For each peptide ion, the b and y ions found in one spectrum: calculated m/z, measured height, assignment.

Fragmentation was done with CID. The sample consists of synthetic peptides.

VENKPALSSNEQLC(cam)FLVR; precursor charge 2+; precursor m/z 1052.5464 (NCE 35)
343.161 2 b3+
387.271 3 y3+
471.256 3 b4+
534.340 4 y4+
639.346 2 b6+
694.370 9 y5+
752.430 11 b7+
807.455 8 y6+
817.422 10 y14++
839.462 4 b8+
881.469 9 y15++
926.494 2 b9+
935.513 9 y7+
938.491 33 y16++
1003.012 3 y17++
1040.537 2 b10+
1064.556 5 y8+
1169.580 3 b11+
1178.599 7 y9+
1265.631 17 y10+
1297.638 2 b12+
1352.663 44 y11+
1410.722 4 b13+
1465.747 11 y12+
1536.784 6 y13+
1570.753 1 b14+
1633.837 100 y14+
1717.821 2 b15+
1929.974 4 b17+

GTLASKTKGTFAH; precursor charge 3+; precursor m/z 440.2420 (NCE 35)
156.077 10 y1+
159.076 6 b2+
187.595 1 y3++
227.114 2 y2+
272.160 3 b3+
330.677 1 y6++
343.198 3 b4+
374.182 3 y3+
381.201 14 y7++
394.237 2 b8++
422.748 14 b9++
430.230 5 b5+
445.248 2 y8++
475.230 1 y4+
488.764 24 y9++
524.283 60 y10++
532.251 21 y5+
558.325 1 b6+
580.825 100 y11++
582.325 24 b12++
660.346 2 y6+
761.394 3 y7+

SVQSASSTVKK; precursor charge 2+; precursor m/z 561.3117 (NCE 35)
187.108 15 b2+
275.208 8 y2+
315.166 13 b3+
374.276 5 y3+
402.198 5 b4+
404.232 2 y8++
468.261 90 y9++
473.235 3 b5+
475.324 6 y4+
517.796 11 y10++
649.388 52 y6+
720.425 37 y7+
807.457 100 y8+
847.416 3 b9+
935.516 48 y9+
975.511 2 b10+

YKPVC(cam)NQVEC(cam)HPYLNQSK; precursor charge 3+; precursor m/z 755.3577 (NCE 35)
292.166 5 b2+
476.246 1 y4+
573.772 3 y9++
589.330 2 y5+
648.317 2 b5+
708.313 3 b11++
808.878 1 y13++
849.446 9 y7+
888.893 7 y14++
890.419 1 b7+
938.427 3 y15++
951.935 1 b15++
986.954 100 y16++
989.487 2 b8+
1059.480 1 b17++
1118.530 1 b9+
1146.536 1 y9+
1275.579 1 y10+

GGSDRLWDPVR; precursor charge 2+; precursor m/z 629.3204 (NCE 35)
371.240 73 y3+
471.269 8 y7++
486.267 1 y4+
572.299 1 y9++
600.810 5 y10++
772.374 1 b7+
785.430 1 y6+
887.401 100 b8+
1083.522 3 b10+